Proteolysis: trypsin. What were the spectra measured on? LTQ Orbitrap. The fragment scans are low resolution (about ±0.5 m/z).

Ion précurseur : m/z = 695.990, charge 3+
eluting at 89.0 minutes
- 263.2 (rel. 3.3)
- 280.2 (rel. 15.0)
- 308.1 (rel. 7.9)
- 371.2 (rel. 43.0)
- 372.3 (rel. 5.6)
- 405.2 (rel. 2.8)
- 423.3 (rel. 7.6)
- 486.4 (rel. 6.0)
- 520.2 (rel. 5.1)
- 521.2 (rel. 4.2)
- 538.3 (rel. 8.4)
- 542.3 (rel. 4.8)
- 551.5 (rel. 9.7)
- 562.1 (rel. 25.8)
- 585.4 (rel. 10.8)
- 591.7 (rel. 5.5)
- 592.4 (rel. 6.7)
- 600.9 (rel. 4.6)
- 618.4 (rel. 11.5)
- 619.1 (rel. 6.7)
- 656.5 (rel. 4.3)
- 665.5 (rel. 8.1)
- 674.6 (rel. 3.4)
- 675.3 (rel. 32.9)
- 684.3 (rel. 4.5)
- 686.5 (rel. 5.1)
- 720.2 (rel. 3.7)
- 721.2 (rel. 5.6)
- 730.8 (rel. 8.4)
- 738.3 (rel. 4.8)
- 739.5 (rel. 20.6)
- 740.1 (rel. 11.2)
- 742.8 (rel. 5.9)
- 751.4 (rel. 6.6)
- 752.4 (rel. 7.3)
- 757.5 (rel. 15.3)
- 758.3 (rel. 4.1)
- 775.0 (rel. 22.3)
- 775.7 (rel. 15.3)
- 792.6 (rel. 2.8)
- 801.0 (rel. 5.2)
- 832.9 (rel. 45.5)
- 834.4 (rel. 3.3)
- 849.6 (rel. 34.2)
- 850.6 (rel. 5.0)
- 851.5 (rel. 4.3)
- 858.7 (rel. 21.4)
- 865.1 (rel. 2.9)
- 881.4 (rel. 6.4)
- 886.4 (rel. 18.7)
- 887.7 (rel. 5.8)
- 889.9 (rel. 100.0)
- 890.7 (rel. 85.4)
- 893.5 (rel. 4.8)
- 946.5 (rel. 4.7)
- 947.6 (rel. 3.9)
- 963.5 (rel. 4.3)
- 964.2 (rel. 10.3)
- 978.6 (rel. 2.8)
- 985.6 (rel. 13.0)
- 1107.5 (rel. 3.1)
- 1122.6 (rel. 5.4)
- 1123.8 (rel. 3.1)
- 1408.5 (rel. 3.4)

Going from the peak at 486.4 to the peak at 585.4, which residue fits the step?
They sit 99.0 apart, and that matches valine (V) (residue mass 99.1).

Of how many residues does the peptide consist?
18 residues in total.

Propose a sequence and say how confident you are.
C(+57.02)FDDAEIIHVEGDVDPVR
Confidence: high
Close rivals: -

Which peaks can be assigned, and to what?
371.2  y_3
486.4  y_4
585.4  y_5
757.5  y_7
886.4  y_8
985.6  y_9
1122.6  y_10
562.1  y_10^2
618.4  y_11^2
675.3  y_12^2
775.0  y_14^2
832.9  y_15^2
889.9  y_16^2
963.5  y_17^2
308.1  b_2
423.3  b_3
538.3  b_4
738.3  b_6
551.5  b_9^2
600.9  b_10^2
665.5  b_11^2
751.4  b_13^2
801.0  b_14^2
858.7  b_15^2
405.2  b_3-18
520.2  b_4-18
720.2  b_6-18
946.5  b_8-18
542.3  b_9-18^2
656.5  b_11-18^2
849.6  b_15-18^2
280.2  a_2
739.5  y_13^2 or y_7-18
372.3  y_3 13C
758.3  y_7 13C
1123.8  y_10 13C

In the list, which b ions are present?
b2, b3, b4, b6, b9, b10, b11, b13, b14 and b15.